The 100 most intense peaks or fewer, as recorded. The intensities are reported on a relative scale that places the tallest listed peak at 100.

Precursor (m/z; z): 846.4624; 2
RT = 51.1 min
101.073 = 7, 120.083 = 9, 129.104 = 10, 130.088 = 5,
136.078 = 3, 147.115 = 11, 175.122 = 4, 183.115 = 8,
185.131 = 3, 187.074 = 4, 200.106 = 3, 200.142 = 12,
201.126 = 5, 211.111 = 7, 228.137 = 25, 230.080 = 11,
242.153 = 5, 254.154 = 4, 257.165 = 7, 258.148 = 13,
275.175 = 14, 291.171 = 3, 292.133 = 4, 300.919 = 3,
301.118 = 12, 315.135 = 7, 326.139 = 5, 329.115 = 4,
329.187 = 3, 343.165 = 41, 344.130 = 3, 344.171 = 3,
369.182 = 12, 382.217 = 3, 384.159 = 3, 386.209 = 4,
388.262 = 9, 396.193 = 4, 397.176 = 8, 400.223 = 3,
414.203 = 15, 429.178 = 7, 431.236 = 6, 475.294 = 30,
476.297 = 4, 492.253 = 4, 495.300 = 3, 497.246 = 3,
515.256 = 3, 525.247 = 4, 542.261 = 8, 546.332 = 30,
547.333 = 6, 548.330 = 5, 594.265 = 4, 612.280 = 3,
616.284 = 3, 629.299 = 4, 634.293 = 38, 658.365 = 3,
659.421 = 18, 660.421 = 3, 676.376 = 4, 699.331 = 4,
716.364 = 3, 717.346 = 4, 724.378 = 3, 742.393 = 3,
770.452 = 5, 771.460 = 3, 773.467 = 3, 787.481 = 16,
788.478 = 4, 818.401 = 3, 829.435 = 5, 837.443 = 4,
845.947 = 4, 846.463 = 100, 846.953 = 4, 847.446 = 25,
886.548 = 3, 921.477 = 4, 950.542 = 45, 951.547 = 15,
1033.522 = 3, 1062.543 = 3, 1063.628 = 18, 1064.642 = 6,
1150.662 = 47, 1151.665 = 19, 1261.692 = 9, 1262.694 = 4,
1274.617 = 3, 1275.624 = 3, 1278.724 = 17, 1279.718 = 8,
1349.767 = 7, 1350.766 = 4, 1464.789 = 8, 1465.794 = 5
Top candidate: LNDAQSLYQIASIQK
P(correct): 0.99
Modified residues: none | Elemental formula: C74H122N20O25 | Calculated mass: 1690.8890 Da | Intensity explained: 77% | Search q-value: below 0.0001 | Neutral mass: 1690.910 Da
Peak assignments: 846.463 p^2+ | 1150.662 y10 | 950.542 y8 | 343.165 b3 | 475.294 y4 | 546.332 y5 | 228.137 b2 | 1151.665 y10 13C | 1063.628 y9 | 659.421 y6 | 1278.724 y11 | 787.481 y7 | 414.203 b4 | 951.547 y8 13C | 275.175 y2 | 258.148 y2-17 | 301.118 NDA internal | 200.142 a2 | 147.115 y1 | 230.080 ND internal | 129.104 y1-18 | 1261.692 y11-17 | 388.262 y3 | 1279.718 y11 13C | 1464.789 y13 | 542.261 b5 | 183.115 SL-18 internal | 397.176 b4-17 | 101.073 Imm-Q | 1349.767 y12 | 211.111 b2-17 | 257.165 y2-18 | 315.135 DAQ internal | 429.178 NDAQ internal | 547.333 y5 13C | 1465.794 y13 13C | 201.126 SL internal | 130.088 y1-17 | 242.153 QI internal | 770.452 y7-17 | 326.139 b3-17 | 629.299 b6 | 1350.766 y12 13C | 788.478 y7 13C | 476.297 y4 13C | 386.209 a4 | 492.253 QSLY internal | 187.074 DA internal | 292.133 YQ internal | 396.193 b4-18 | 1262.694 y11-17 13C | 660.421 y6 13C | 344.171 b3 13C | 136.078 Imm-Y | 329.187 QSL internal | 724.378 y13-17^2+ | 771.460 y7-17 13C | 185.131 IA internal | 400.223 AQSL internal | 200.106 AQ internal

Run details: Recorded for this sample: material: bacterial cells; medium: meat simulation medium; time: exponential growth phase. enzyme=trypsin. Instrument: Q Exactive HF-X (fragmentation by HCD).